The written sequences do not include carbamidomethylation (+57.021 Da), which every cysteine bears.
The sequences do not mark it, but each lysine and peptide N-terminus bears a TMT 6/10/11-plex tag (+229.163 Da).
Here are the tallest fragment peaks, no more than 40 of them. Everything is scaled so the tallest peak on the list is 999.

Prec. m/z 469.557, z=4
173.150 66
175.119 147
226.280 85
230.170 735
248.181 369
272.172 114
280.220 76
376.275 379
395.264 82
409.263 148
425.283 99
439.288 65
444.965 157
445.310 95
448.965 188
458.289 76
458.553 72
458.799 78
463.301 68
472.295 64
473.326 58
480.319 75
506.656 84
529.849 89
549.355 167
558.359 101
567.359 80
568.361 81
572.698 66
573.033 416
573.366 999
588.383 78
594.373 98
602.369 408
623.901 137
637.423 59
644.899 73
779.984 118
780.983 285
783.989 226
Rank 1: KTEVKPEK (99%)
PTMs: only the fixed ones
Formula: C74[13C]16H155N15[15N]4O22
Monoisotopic mass: 1874.2012 Da
Explained intensity: 33%
Cleavages seen: 6 of 7
Protein match: Ubiquitin carboxyl-terminal hydrolase 8 (USP8, P40818)
Position in protein: 23-30
Species: Homo sapiens
Measured neutral mass: 1874.199 Da
Peak assignments:
* 230.170 = intact tag
* 376.275 = y1
* 409.263 = b3^2+
* 425.283 = b5^3+
* 458.799 = b4^2+
* 480.319 = y4^2+
* 529.849 = y5^2+
* 594.373 = y6^2+
* 602.369 = y3
* 637.423 = b5^2+
* 644.899 = y7^2+

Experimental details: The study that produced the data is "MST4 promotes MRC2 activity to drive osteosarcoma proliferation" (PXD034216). Species of origin: Homo sapiens. The sample: strain: SaOS-2; material: osteosarcoma cells; tmt mix: MST4 overexpression and empty vector control, three replicates each. Protease for the digest: trypsin. The instrument in this experiment was Orbitrap Fusion; ions were fragmented by HCD.